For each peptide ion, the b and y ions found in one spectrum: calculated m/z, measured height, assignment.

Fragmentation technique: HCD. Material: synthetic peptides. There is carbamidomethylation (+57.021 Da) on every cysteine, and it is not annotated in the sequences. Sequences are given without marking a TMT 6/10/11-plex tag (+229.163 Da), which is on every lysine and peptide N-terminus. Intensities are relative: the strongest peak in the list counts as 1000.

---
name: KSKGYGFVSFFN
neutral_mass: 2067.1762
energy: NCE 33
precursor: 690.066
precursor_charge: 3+
mass_to_charge: [133.061, 280.129, 294.218, 427.198, 514.230, 516.363, 544.873, 626.405, 654.916, 728.450, 777.984, 821.500, 895.034, 968.569]
ab: [481, 518, 25, 25, 12, 49, 25, 62, 99, 407, 445, 1000, 506, 111]
assignment: ["y1", "y2", "b1(2+)", "y3", "y4", "b3(2+)", "b4(2+)", "b5(2+)", "b6(2+)", "b7(2+)", "b8(2+)", "b9(2+)", "b10(2+)", "b11(2+)"]

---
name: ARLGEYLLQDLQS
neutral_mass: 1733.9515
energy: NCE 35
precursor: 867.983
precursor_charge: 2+
mass_to_charge: [234.108, 457.308, 460.264, 516.806, 573.348, 637.377, 694.890, 751.432, 756.457, 815.462, 919.520, 1032.604, 1145.688, 1273.747, 1388.774, 1501.858]
ab: [30, 10, 30, 80, 100, 120, 1000, 130, 50, 90, 40, 70, 70, 40, 160, 20]
assignment: ["y2", "b2", "b6(2+)", "b7(2+)", "b8(2+)", "b9(2+)", "b10(2+)", "b11(2+)", "b5", "b12(2+)", "b6", "b7", "b8", "b9", "b10", "b11"]

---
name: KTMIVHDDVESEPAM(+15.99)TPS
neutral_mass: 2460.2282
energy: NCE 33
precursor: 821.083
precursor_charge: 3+
mass_to_charge: [203.103, 304.150, 410.262, 451.186, 466.804, 516.338, 584.867, 587.428, 619.276, 642.381, 688.476, 699.894, 749.429, 813.950, 819.516, 857.466, 921.987, 932.600, 970.514, 1006.032, 1031.669, 1079.550, 1130.074, 1168.728, 1283.755, 1398.781, 1626.893, 1842.967]
ab: [1000, 220, 40, 20, 70, 100, 170, 60, 90, 280, 20, 690, 370, 680, 40, 200, 750, 100, 140, 180, 120, 50, 20, 20, 20, 30, 20, 10]
assignment: ["y2", "y3", "b3(2+)", "y4", "b4(2+)", "b5(2+)", "b6(2+)", "b1", "y6", "b7(2+)", "b2", "b8(2+)", "b9(2+)", "b10(2+)", "b3", "b11(2+)", "b12(2+)", "b4", "b13(2+)", "b14(2+)", "b5", "b15(2+)", "b16(2+)", "b6", "b7", "b8", "b10", "b12"]

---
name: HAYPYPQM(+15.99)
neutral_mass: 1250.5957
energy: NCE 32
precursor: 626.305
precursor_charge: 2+
mass_to_charge: [166.053, 294.112, 349.695, 367.229, 391.165, 431.226, 438.266, 554.228, 601.330, 651.281, 698.382, 861.446, 1086.557]
ab: [60, 50, 50, 180, 520, 30, 380, 40, 1000, 130, 110, 660, 20]
assignment: ["y1", "y2", "b4(2+)", "b1", "y3", "b5(2+)", "b2", "y4", "b3", "y5", "b4", "b5", "b7"]

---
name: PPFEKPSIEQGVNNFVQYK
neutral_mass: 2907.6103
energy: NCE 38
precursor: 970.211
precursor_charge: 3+
mass_to_charge: [327.223, 376.276, 529.326, 539.339, 571.344, 621.368, 667.398, 677.910, 700.387, 742.432, 766.466, 806.461, 834.972, 884.506, 913.534, 941.527, 998.549, 1027.577, 1057.645, 1141.620, 1297.710]
ab: [60, 1000, 260, 680, 100, 380, 690, 100, 360, 410, 330, 240, 440, 200, 140, 170, 180, 120, 190, 130, 90]
assignment: ["b1", "y1", "b5(2+)", "y2", "b3", "b7(2+)", "y3", "b8(2+)", "b4", "b9(2+)", "y4", "b10(2+)", "b11(2+)", "b12(2+)", "y5", "b13(2+)", "b14(2+)", "y6", "b5", "y7", "y9"]

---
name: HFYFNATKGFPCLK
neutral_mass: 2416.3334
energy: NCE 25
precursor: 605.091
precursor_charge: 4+
mass_to_charge: [257.652, 339.184, 367.229, 373.725, 376.276, 412.718, 469.740, 489.360, 489.943, 505.258, 508.950, 514.298, 531.978, 557.973, 581.001, 649.390, 654.399, 677.361, 704.923, 740.442, 746.443, 762.922, 797.463, 824.429, 836.456, 870.997, 938.472, 950.533, 1009.509]
ab: [20, 120, 60, 820, 260, 130, 310, 190, 130, 200, 510, 100, 30, 50, 50, 190, 110, 150, 180, 130, 1000, 200, 220, 70, 710, 100, 40, 80, 40]
assignment: ["b2(2+)", "b3(2+)", "b1", "y4(2+)", "y1", "b4(2+)", "b5(2+)", "y2", "b8(3+)", "b6(2+)", "b9(3+)", "b2", "y10(3+)", "b10(3+)", "y11(3+)", "y3", "y7(2+)", "b3", "y8(2+)", "y9(2+)", "y4", "b9(2+)", "y10(2+)", "b4", "b10(2+)", "y11(2+)", "b5", "y6", "b6"]

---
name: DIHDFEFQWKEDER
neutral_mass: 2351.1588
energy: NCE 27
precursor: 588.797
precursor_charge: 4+
mass_to_charge: [175.119, 298.174, 304.162, 345.197, 355.687, 429.221, 458.281, 493.743, 546.288, 567.277, 602.319, 610.317, 631.306, 632.302, 669.997, 683.675, 683.851, 748.373, 821.907, 879.420]
ab: [77, 461, 846, 539, 1000, 231, 231, 539, 231, 154, 154, 231, 154, 154, 385, 385, 385, 308, 308, 308]
assignment: ["y1", "b3(2+)", "y2", "b1", "b4(2+)", "b5(2+)", "b2", "b6(2+)", "y6(2+)", "b7(2+)", "b10(3+)", "y7(2+)", "b8(2+)", "y12(3+)", "y13(3+)", "b12(3+)", "y8(2+)", "y9(2+)", "y10(2+)", "y11(2+)"]